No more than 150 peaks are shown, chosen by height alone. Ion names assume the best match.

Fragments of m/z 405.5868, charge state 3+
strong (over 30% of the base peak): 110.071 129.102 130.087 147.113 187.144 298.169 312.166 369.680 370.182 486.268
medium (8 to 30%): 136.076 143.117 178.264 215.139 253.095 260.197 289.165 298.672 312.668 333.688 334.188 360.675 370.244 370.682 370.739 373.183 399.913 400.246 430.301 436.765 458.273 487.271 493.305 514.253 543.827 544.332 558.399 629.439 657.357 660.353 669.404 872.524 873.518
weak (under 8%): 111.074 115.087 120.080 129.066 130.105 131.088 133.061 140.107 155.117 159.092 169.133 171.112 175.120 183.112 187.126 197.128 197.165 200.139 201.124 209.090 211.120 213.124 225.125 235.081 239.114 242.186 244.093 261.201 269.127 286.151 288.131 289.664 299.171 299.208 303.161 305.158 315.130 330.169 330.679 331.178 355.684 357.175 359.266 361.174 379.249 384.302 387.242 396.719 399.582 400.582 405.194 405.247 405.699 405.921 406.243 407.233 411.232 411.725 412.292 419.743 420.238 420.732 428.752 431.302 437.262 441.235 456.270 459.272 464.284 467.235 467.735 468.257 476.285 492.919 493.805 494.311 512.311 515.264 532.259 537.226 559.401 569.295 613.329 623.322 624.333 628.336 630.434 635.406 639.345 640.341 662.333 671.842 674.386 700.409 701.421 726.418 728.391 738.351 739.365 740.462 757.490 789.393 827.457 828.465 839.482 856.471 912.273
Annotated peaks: 147.113 -> y1; 260.197 -> y2; 359.266 -> y3; 430.301 -> y4; 558.399 -> y5; 629.439 -> y6; 757.490 -> y7; 379.249 -> y7(2+); 872.524 -> y8; 436.765 -> y8(2+); 493.305 -> y9(2+); 543.827 -> y10(2+); 657.357 -> b6; 428.752 -> b8(2+); 129.102 -> y1-H2O; 130.087 -> y1-NH3; 242.186 -> y2-H2O; 412.292 -> y4-H2O; 740.462 -> y7-NH3; 370.739 -> y7-NH3(2+); 213.124 -> b2-NH3; 441.235 -> b4-NH3; 569.295 -> b5-NH3; 639.345 -> b6-H2O; 640.341 -> b6-NH3; 419.743 -> b8-H2O(2+); 420.238 -> b8-NH3(2+); 399.582 -> precursor-H2O(3+); 399.913 -> precursor-NH3(3+); 299.208 -> int. KAV; 315.130 -> int. DQA; 330.169 -> int. TLD; 357.175 -> int. LDQ; 370.244 -> int. AKAV; 130.105 -> y1-H2O+i; 131.088 -> y1-NH3+i; 261.201 -> y2+i; 400.246 -> precursor-NH3(3+)+i; 400.582 -> precursor-NH3(3+)+2i; 431.302 -> y4+i; 437.262 -> y8(2+)+i; 493.805 -> y9(2+)+i; 494.311 -> y9(2+)+2i; 544.332 -> y10(2+)+i; 559.401 -> y5+i
Match: KTLDQAKAVLK
How sure: 99%
Modified residues: none
Formula: C54H99N15O16
Calculated mass: 1213.7394 Da
Precursor error: -0.7 ppm
Intensity explained: 31%
Bonds covered: 10 of 10
Protein: RNA cytidine acetyltransferase (NAT10, Q9H0A0)
Protein's organism: Homo sapiens

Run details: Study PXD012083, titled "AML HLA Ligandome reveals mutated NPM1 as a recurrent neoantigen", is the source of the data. Sample from Homo sapiens. Recorded for this sample: clinical group: acute myeloid leukemia; extract: HLA-bound peptides (immunoprecipitation). Which protease was used? None; the peptides were measured undigested. Fragmentation = HCD.